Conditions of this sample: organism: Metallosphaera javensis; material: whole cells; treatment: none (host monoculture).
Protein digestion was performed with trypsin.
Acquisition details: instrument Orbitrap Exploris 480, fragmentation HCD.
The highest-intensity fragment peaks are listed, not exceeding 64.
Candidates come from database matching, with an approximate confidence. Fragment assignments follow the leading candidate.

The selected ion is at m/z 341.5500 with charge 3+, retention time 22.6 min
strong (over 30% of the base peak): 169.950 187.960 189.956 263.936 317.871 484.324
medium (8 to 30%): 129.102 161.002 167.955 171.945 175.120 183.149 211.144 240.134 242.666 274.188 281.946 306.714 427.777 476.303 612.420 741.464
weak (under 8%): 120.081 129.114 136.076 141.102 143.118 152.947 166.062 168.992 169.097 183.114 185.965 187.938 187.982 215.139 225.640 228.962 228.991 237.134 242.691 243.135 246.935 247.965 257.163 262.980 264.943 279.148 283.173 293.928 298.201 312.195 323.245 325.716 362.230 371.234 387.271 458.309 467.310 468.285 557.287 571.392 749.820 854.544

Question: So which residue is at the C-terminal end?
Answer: R, that is, arginine.

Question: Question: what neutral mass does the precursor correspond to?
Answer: It comes to 1021.628 Da, via (m/z − 1.00728) × 3.

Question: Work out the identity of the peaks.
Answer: y1 +R (175.120), y2 +V (274.188), y3 +I (387.271), y4 +P (484.324), y4^2 (242.666), y5 +K (612.420), y5^2 (306.714), y6 +E (741.464), y6^2 (371.234), y7 +L (854.544), y7^2 (427.777), y8^2 +P (476.303), y8^3 (317.871), b2 +AP (169.097), y2-NH3 (257.163), y5-NH3^2 (298.201), y6-H2O^2 (362.230), a2 (141.102), int(PLEK) (468.285), immonium R (129.114)

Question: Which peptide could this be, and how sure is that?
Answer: {"APLEKPIVR": "99%"}